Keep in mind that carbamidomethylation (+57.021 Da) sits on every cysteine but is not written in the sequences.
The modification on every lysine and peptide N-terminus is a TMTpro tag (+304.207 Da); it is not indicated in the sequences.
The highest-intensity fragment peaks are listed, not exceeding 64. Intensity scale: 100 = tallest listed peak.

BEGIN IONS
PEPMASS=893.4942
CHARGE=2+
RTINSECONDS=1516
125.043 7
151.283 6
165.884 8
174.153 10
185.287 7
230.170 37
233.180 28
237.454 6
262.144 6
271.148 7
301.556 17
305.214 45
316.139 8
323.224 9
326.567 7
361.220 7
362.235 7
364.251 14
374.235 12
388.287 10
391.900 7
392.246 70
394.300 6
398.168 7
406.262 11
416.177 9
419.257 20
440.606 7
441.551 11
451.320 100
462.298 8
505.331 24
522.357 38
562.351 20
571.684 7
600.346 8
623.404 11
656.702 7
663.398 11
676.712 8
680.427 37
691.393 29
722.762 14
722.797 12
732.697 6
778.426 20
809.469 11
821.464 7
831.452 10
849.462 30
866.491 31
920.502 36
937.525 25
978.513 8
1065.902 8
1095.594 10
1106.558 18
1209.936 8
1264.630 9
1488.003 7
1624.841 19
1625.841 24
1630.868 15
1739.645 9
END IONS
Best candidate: SLGESAAGEGTAK (0.99)
Modified residues: only the fixed ones | Elemental formula: C63[13C]14H130N16[15N]4O27 | Matched intensity: 58% | Bonds covered: 12 of 12 | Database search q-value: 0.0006 | Protein match: Ribonuclease P protein subunit p25 (Rpp25, Q5PPN2) | Residues: 172-184 | Measured neutral mass: 1784.974 Da | Order not fixed by the main ion series: none
Assignments:
- y1, 451.32
- b1, 392.25
- intact tag, 305.21
- y2, 522.36
- y4, 680.43
- b7, 920.50
- y6, 866.49
- b6, 849.46
- b4, 691.39
- y7, 937.53
- b2, 505.33
- b3, 562.35
- b5, 778.43
- b9, 1106.56
- a1, 364.25
- y3, 623.40
- y4-NH3, 663.40
- y5, 809.47
- b6-H2O, 831.45
- y9, 1095.59
- b11, 1264.63
- a6, 821.46

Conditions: The material is from Rattus norvegicus. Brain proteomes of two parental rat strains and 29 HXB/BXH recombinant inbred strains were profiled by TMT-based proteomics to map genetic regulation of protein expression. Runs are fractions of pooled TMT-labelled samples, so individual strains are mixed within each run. Recorded for this sample: material: whole brain. The protease here was trypsin. Acquisition details: instrument Orbitrap Fusion, fragmentation HCD.